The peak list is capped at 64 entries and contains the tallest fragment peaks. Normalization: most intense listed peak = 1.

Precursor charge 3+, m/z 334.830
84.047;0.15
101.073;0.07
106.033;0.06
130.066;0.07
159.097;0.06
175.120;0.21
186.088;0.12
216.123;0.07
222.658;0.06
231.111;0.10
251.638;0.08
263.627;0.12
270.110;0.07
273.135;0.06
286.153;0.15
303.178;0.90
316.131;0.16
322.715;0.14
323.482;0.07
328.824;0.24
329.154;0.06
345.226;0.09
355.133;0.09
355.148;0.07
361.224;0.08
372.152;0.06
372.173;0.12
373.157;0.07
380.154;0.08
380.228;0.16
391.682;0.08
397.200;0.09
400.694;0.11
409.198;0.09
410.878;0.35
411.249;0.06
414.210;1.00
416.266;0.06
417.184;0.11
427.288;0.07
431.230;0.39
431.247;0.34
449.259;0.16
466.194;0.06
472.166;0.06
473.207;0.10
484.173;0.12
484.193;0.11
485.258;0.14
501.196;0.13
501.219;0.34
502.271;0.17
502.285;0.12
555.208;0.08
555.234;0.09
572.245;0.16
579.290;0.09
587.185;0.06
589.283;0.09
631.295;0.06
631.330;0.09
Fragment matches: 175.120: y1 +R, 303.178: y2 +Q, 431.230: y3 +Q, 216.123: y3++, 502.271: y4 +A, 251.638: y4++, 409.198: y6++ +WE, 273.135: y6+++, 186.088: b2 +AN, 372.173: b3 +W, 501.219: b4 +E, 572.245: b5 +A, 286.153: y2-NH3, 414.210: y3-NH3, 400.694: y6-NH3++, 484.173: b4-NH3, 328.824: prec-H2O+++, 329.154: prec-NH3+++, 316.131: internal-WE
Possible identities:
1) ANWEAQQR (99%)
Elemental formula: C42H63N15O14 | Intensity explained: 52% | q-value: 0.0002 | Organism: Homo sapiens | Observed mass: 1001.468 Da | Residues whose order the peaks leave open: A1-N2

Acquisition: The analysed material came from Homo sapiens. Sample details: strain: TIG-120; material: dermal fibroblast cells. The proteins were cleaved with trypsin. Which instrument? TripleTOF 5600.